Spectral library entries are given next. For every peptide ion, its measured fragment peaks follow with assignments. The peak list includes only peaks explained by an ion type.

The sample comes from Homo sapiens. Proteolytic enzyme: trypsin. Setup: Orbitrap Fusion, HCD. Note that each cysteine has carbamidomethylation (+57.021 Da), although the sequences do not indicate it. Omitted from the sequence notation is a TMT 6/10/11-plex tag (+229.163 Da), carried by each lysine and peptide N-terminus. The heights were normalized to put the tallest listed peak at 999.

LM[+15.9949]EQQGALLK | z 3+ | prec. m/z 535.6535
101.071: 69 Q immonium
102.055: 26 E immonium
186.087: 43 internal-QG
230.170: 140 intact tag
240.098: 99 internal-EQ-H2O
242.150: 20 internal-GAL
257.125: 38 internal-QQ
258.108: 37 internal-EQ
343.254: 74 b1
376.276: 816 y1
426.291: 33 b2-CH4SO
489.360: 999 y2
490.290: 317 b2
555.335: 48 b3-CH4SO
591.338: 40 a3
602.444: 515 y3
619.332: 218 b3
673.481: 151 y4
683.393: 57 b4-CH4SO
719.393: 40 a4
729.382: 26 b4-H2O
730.503: 364 y5
747.392: 286 b4
811.454: 28 b5-CH4SO
841.537: 44 y6-NH3
858.561: 54 y6
868.476: 46 b6-CH4SO
875.451: 56 b5
915.440: 46 b6-NH3
932.471: 125 b6
939.511: 72 b7-CH4SO
975.513: 45 a7
986.482: 61 b7-NH3
1003.509: 265 b7
1116.592: 34 b8
Probability: 0.99